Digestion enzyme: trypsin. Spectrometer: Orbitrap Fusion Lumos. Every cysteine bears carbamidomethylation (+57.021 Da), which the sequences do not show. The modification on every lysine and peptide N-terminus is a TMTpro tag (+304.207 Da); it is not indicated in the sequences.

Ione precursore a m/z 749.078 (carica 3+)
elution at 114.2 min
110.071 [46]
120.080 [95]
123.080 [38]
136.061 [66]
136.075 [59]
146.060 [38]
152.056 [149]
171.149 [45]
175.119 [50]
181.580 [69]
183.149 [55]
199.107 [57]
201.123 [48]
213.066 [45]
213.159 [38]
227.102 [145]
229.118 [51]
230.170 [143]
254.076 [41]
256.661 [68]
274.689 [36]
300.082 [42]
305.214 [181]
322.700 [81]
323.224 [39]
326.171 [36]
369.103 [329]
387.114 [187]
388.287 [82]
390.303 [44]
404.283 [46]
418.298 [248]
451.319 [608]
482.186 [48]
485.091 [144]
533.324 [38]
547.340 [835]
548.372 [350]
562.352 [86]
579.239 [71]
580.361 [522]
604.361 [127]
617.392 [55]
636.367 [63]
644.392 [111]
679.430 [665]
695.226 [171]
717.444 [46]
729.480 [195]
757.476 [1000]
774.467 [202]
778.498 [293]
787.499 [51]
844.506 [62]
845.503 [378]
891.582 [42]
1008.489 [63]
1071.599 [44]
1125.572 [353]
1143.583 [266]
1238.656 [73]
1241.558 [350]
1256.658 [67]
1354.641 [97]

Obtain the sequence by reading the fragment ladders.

From precursor m/z 749.078 and charge 3+, the neutral mass comes to 2244.212 Da.

For the y series, read from the C-terminus and start from water plus a proton (19.018):
y1 451.319: +432.301 = K(+304.21)
y2 580.361: +129.042 = E
y3 679.430: +99.069 = V
y4 778.498: +99.068 = V
y5 891.582: +113.084 = L/I
MH+ exceeds the last y ion by 1353.64, corresponding to unidentified residues

The b-ion series, read from the N-terminus, with a start of 1.007 (one proton):
b1 418.298: +417.291 = L/I with the terminal +304.21
b2 547.340: +129.042 = E
b3 644.392: +97.052 = P
b4 757.476: +113.084 = L/I
b5 844.506: +87.030 = S
b ion 1241.558: +397.052 = unidentified residues
b ion 1354.641: +113.083 = L/I

Putting the steps together: LEPLS(397.052 Da)LLVVEK. This is not a full sequence. Leu and Ile weigh the same, so both are written L.

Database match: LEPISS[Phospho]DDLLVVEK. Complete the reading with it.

397.052 = S[Phospho]DD (calculated 397.052)
The peptide's calculated mass is 2244.215 Da.

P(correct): 95%
Matched peaks:
  757.476 b4
  547.340 b2
  679.430 y3
  451.319 y1
  580.361 y2
  1241.558 b8
  778.498 y4
  1143.583 b8-98
  418.298 b1
  729.480 a4
  305.214 tag ion
  695.226 PISS[Phospho]DD internal
  227.102 EP internal
  485.091 SS[Phospho]DD internal
  644.392 b3
  1354.641 b9
  562.352 y2-18
  1256.658 b9-98
  844.506 b5
  199.107 EP-28 internal
  229.118 DL internal
  201.123 IS internal
  390.303 a1
  891.582 y5
  213.159 LV internal